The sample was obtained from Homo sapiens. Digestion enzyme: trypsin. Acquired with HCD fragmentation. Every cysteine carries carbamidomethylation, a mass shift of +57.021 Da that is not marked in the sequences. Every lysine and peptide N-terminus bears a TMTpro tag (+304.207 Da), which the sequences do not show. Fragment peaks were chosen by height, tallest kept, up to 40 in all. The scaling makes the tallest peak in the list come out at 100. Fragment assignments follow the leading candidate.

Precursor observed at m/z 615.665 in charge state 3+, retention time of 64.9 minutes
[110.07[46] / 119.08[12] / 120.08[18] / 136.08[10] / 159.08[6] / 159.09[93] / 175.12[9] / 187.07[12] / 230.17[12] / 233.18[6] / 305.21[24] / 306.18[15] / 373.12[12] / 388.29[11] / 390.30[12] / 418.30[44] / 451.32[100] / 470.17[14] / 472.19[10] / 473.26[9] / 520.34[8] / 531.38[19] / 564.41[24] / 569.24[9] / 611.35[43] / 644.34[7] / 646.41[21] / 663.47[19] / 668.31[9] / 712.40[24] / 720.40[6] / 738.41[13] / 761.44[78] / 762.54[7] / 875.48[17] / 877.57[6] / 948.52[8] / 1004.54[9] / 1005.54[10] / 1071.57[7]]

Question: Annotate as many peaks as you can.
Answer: y1 +K at 451.32, y2 +C at 611.35, y2 2+ at 306.18, y3 +T at 712.40, b1 +I at 418.30, b2 +L at 531.38, b3 +D at 646.41, b4 +D at 761.44, b6 +WG at 1004.54, a1 at 390.30, int(GE-CO) at 159.08, int(GE) at 187.07, imm(W) at 159.09, intact tag at 305.21, b6 iso1 at 1005.54

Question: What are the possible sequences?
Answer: ILDDWGETCK - high

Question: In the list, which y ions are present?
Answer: y1, y2 and y3.

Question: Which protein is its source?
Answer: Mesencephalic astrocyte-derived neurotrophic factor (MANF, P55145), residues 143 to 152.

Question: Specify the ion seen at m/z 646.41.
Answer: That's b3 at m/z 646.41, in other words the first 3 residues (ILD), charge 1+.